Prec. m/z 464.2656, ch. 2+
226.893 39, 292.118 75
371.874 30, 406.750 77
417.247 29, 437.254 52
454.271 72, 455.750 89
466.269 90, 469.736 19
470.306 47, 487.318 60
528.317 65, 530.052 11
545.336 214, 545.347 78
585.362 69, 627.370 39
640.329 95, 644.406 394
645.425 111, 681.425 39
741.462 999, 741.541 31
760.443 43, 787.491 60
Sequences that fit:
1. DAPVKELR, probability 99%
Elemental formula: C40H70N12O13
Calculated mass: 926.5185 Da
Cleavages seen: 6 of 7
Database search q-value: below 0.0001
Fragment matches:
226.893 39 (none), 292.118 75 (none)
371.874 30 (none), 406.750 77 (y7^2)
417.247 29 (y3), 437.254 52 (none)
454.271 72 (none), 455.750 89 (precursor-NH3^2)
466.269 90 (none), 469.736 19 (none)
470.306 47 (none), 487.318 60 (none)
528.317 65 (y4-NH3), 530.052 11 (none)
545.336 214 (y4), 545.347 78 (none)
585.362 69 (none), 627.370 39 (y5-NH3)
640.329 95 (b6), 644.406 394 (y5)
645.425 111 (none), 681.425 39 (none)
741.462 999 (y6), 741.541 31 (none)
760.443 43 (none), 787.491 60 (none)

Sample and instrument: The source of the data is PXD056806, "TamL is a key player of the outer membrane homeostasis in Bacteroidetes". The sample comes from Flavobacterium johnsoniae. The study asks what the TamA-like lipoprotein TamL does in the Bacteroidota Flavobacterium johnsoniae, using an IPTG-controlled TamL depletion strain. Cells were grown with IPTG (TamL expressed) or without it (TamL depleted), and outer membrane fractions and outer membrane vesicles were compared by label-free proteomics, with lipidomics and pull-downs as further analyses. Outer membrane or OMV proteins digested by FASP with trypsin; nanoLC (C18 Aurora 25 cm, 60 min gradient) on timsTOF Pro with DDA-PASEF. Conditions of this sample: medium: CYE medium. The digest was prepared with trypsin. MS used: timsTOF Pro.